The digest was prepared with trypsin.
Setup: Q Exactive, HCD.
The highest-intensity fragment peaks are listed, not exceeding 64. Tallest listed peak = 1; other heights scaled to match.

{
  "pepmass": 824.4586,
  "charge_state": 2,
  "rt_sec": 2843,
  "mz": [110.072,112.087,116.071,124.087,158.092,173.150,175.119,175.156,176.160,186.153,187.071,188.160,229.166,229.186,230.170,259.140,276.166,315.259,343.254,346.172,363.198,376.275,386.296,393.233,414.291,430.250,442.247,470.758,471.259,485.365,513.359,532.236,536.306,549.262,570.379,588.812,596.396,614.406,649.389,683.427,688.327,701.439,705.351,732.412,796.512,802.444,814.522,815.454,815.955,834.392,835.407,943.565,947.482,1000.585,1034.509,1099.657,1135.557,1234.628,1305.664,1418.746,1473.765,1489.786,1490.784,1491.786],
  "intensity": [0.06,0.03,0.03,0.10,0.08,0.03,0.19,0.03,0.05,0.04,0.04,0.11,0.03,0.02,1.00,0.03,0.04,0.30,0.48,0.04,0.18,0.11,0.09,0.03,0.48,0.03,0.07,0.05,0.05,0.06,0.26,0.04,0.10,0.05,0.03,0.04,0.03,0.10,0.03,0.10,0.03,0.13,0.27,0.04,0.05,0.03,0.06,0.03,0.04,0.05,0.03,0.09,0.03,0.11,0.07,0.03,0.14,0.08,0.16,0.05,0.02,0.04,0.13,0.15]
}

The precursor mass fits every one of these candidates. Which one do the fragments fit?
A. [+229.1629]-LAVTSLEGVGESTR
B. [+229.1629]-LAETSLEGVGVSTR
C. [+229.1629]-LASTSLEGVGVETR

[+229.1629]-LAVTSLEGVGESTR, listed as A.

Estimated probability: 0.99
Peak assignments:
175.119 → y1
276.166 → y2
363.198 → y3
549.262 → y5
705.351 → y7
834.392 → y8
947.482 → y9
1034.509 → y10
1135.557 → y11
1234.628 → y12
1305.664 → y13
343.254 → b1
414.291 → b2
513.359 → b3
614.406 → b4
701.439 → b5
814.522 → b6
943.565 → b7
1000.585 → b8
1099.657 → b9
158.092 → y1-NH3
259.140 → y2-NH3
346.172 → y3-NH3
532.236 → y5-NH3
688.327 → y7-NH3
596.396 → b4-H2O
683.427 → b5-H2O
796.512 → b6-H2O
315.259 → a1
386.296 → a2
485.365 → a3
815.454 → precursor-H2O 2+
187.071 → internal EG
112.087 → imm. R-NH3
230.170 → cleaved tag
815.955 → precursor-H2O 2+ M+1